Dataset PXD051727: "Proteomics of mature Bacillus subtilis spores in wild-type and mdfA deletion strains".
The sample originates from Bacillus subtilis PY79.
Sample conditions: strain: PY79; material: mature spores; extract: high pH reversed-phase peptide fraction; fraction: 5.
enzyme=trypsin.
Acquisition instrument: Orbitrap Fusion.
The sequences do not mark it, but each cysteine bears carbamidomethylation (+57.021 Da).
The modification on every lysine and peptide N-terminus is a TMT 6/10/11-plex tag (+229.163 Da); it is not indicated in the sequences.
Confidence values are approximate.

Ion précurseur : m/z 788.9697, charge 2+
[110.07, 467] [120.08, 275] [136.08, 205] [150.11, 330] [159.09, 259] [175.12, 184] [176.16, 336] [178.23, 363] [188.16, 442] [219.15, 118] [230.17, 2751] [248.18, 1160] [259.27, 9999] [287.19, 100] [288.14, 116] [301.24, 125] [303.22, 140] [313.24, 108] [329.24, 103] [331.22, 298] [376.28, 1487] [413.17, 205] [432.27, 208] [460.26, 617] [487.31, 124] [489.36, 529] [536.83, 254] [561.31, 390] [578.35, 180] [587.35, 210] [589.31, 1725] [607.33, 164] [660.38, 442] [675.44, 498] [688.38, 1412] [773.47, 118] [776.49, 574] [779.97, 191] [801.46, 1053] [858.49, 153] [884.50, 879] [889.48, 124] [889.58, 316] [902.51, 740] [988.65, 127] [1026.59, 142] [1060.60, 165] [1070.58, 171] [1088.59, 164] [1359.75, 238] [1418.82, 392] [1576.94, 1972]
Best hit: TEEVLTWIK
Certainty: 0.99
Formula: C68[13C]8H123N13[15N]2O20
Share of listed intensity explained: 50%
Bond coverage: 8 of 8
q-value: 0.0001
Taxon: Bacillus subtilis
Observed mass: 1575.925 Da
Residues whose order the peaks leave open: none
Ion assignments:
376.28 → y1
489.36 → y2
675.44 → y3
776.49 → y4
889.58 → y5
988.65 → y6
331.22 → b1
460.26 → b2
589.31 → b3
688.38 → b4
801.46 → b5
902.51 → b6
1088.59 → b7
884.50 → b6-H2O
1070.58 → b7-H2O
303.22 → a1
432.27 → a2
561.31 → a3
660.38 → a4
773.47 → a5
779.97 → precursor-H2O++
1576.94 → precursor
159.09 → Imm-W
230.17 → intact tag